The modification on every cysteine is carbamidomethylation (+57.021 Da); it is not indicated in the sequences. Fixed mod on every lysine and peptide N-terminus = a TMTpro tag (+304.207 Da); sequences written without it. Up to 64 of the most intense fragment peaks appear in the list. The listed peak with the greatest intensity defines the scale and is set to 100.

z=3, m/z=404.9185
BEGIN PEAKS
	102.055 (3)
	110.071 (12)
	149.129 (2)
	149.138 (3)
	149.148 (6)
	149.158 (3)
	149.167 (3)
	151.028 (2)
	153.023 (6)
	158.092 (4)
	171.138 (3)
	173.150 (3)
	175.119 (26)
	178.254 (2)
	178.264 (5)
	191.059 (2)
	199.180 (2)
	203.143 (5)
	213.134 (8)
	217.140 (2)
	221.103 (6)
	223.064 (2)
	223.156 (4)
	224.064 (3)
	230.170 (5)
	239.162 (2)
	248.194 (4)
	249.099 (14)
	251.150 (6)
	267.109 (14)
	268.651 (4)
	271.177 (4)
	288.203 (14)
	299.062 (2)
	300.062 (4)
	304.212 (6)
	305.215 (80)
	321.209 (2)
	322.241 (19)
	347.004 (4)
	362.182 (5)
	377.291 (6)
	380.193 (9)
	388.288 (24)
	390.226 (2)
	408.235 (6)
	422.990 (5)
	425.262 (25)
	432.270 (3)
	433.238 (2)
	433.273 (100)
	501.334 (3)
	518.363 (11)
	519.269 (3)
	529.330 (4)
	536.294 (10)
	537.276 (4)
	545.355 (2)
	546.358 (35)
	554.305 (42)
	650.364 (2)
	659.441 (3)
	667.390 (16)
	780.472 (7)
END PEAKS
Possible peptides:
  QLIEHLR | 99%
PTMs: only the fixed ones | Elemental formula: C48[13C]7H94N14[15N]2O14 | Calculated mass: 1211.7311 Da | Precursor mass error: +2.1 ppm | Explained intensity: 75% | Protein match: Coiled-coil domain-containing protein 22 (Ccdc22, Q9JIG7) | Residues: 251-257 | Measured neutral mass: 1211.734 Da
Annotated peaks: 102.06 (imm. E); 110.07 (imm. H); 158.09 (y1-NH3); 175.12 (y1); 213.13 (y3^2); 223.16 (HL-CO internal); 249.10 (EH-H2O internal); 251.15 (HL internal); 267.11 (EH internal); 268.65 (y4-H2O^2); 271.18 (y2-NH3); 288.20 (y2); 305.22 (intact tag); 362.18 (IEH-H2O internal); 380.19 (IEH internal); 408.24 (y3-NH3); 425.26 (y3); 433.27 (b1); 518.36 (a2); 529.33 (b2-NH3); 536.29 (y4-H2O); 537.28 (y4-NH3); 546.36 (b2); 554.31 (y4); 650.36 (y5-NH3); 659.44 (b3); 667.39 (y5); 780.47 (y6)

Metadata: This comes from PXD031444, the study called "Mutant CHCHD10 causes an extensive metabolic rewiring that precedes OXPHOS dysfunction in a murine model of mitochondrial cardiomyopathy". The sample was sourced from Mus musculus. Sample conditions: material: heart. The peptides come from proteins digested with trypsin. Acquisition: HCD on Orbitrap Fusion Lumos.